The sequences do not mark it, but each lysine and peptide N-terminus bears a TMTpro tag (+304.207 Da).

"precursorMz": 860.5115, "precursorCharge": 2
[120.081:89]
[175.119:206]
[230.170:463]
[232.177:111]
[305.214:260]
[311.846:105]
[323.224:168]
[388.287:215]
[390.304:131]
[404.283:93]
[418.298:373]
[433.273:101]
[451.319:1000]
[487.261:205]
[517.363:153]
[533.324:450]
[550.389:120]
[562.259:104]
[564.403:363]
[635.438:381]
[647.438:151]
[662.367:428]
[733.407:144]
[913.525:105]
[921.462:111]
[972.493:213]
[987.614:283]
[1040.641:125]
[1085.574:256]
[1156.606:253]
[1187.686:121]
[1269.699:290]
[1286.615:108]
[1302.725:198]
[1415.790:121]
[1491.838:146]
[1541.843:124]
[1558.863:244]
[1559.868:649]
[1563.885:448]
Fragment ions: 451.319 y1; 564.403 y2; 635.438 y3; 987.614 y6; 1187.686 y8; 1302.725 y9; 418.298 b1; 533.324 b2; 662.367 b3; 733.407 b4; 972.493 b6; 1085.574 b7; 1156.606 b8; 1269.699 b9; 1040.641 y7-H2O; 390.304 a1; 305.214 whole tag
Assignment: LDEAE[Dehydrated]QLALK
Probability correct: 0.45
Also possible: LDEAE[Dehydrated]QIALK (confidence 0.45)

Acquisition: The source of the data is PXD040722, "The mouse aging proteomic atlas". Derived from Mus musculus. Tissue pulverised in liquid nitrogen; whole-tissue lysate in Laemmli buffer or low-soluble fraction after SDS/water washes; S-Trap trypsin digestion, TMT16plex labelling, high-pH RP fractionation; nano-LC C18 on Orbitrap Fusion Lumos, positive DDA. The sample: strain: C57BL/6J; genotype: wild type; mixed in run: ages 6, 15, 24 and 30 months. Proteins were digested with trypsin. The mass spectrometer was Orbitrap Fusion Lumos.